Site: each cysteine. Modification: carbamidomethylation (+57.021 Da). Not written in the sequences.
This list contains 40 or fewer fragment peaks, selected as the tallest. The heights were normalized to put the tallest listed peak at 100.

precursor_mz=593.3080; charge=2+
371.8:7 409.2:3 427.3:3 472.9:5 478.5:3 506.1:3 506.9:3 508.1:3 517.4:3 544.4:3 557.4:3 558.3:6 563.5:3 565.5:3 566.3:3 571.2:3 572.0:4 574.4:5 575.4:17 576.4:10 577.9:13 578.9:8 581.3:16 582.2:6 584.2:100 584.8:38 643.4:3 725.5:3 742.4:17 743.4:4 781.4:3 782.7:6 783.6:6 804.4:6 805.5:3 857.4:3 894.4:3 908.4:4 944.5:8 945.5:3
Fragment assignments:
517.4  y4
742.4  y6 +PQ
857.4  y7 +D
944.5  y8 +S
725.5  y6-NH3
427.3  b4-NH3
781.4  b7-NH3
894.4  b8-NH3
584.2  p-H2O++
743.4  y6 isotope
945.5  y8 isotope
Suggested sequence: QISDPQELQK
Confidence: fairly confident
Modified residues: none; Molecular formula: C50H84N14O19; Calculated mass: 1184.6037 Da; Intensity explained: 44%; Bond coverage: 4 of 9; Taxon: Magallana gigas

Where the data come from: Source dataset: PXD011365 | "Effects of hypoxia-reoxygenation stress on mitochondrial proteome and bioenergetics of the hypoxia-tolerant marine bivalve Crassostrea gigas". Taxon: Magallana gigas. Recorded for this sample: material: gill mitochondria; extract: phosphoprotein-enriched mitochondrial proteins. The proteins underwent trypsin digestion. Fragment tolerance: 0.5 m/z.